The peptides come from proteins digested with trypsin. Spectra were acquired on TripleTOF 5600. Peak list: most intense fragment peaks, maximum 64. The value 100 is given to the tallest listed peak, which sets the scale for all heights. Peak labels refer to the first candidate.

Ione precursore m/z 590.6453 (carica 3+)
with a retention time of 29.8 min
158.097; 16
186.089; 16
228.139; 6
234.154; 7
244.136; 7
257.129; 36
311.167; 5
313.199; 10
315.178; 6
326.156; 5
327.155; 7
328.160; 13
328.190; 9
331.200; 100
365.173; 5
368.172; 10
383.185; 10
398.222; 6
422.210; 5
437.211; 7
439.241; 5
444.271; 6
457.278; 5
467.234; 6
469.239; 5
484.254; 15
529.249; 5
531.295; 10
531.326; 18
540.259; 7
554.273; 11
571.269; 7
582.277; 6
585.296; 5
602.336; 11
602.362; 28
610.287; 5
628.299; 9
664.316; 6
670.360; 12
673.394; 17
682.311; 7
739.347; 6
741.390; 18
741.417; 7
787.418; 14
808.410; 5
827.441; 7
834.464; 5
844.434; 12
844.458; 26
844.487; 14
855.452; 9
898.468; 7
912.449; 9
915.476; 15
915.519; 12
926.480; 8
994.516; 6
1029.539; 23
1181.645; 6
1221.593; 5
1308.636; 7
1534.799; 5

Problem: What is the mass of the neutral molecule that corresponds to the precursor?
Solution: With 1.00728 as the proton mass, (m/z − 1.00728) × 3 = 1768.914 Da.

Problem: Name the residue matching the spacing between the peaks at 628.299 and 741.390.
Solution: Taking the difference yields 113.091, in agreement with leucine or isoleucine (L/I), residue mass 113.084.

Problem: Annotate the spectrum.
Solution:
ion	m/z
y3	331.200
b3	257.129
y6	602.362
y9	844.458
y11	1029.539
y5	531.326
b9	741.390
y7	673.394
a2	158.097
b2	186.089
y10	915.476
b6	484.254
y8	787.418
b4	328.160
b7-17	554.273
b5-17	368.172
y3-18	313.199
b10	855.452
y7-18^2+	328.190
b8	628.299
b11	926.480
y2	234.154
b7	571.269
y9-17	827.441
y10-17	898.468
b16-18	1308.636
LN internal	228.139
b6-17	467.234
y4	444.271
y13-18	1181.645
b8-18	610.287
b15-18	1221.593

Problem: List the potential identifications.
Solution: NAAAGVSGLNAGNAASIPSK (prob. 99%)

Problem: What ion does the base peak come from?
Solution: m/z 331.200 = y3; the last 3 residues (PSK), charge 1+.

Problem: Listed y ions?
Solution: y2, y3, y4, y5, y6, y7, y8, y9, y10 and y11.

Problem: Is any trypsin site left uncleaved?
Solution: No.